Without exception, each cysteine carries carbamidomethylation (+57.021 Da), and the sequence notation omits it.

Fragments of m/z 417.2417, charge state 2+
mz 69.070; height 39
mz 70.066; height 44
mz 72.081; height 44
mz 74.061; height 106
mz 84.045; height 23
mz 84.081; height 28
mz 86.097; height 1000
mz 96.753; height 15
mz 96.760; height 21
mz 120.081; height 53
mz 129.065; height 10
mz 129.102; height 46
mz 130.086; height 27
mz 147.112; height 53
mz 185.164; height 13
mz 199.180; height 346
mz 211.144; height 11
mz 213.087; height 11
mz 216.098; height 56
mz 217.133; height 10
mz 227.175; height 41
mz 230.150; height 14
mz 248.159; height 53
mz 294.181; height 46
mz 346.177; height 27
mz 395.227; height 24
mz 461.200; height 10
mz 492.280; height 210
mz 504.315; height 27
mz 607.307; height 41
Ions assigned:
147.112	y(1)+ +K
248.159	y(2)+ +T
395.227	y(3)+ +F
492.280	y(4)+ +P
607.307	y(5)+ +D
227.175	b(2)+ +II
129.102	y(1)-H2O+
130.086	y(1)-NH3+
230.150	y(2)-H2O+
199.180	a(2)+
213.087	internal DP
346.177	internal PFT
461.200	internal DPFT
70.066	immonium P
74.061	immonium T
84.081	immonium K-NH3
86.097	immonium L/I
120.081	immonium F
Top candidate: IIDPFTK, probability 0.99
Formula: C40H64N8O11 | Calculated monoisotopic mass: 832.4695 Da | Intensity explained: 87% | Backbone bonds with an ion: 5 of 6 | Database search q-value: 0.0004 | Source protein: Small ribosomal subunit protein eS1 (TRIADDRAFT_36460, B3S6Y0) | Measured neutral mass: 832.469 Da | Order not shown by the fragments: none

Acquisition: Biological source: Trichoplax sp. H2. Digested with trypsin. Fragmentation was carried out by HCD, with Q Exactive as the instrument.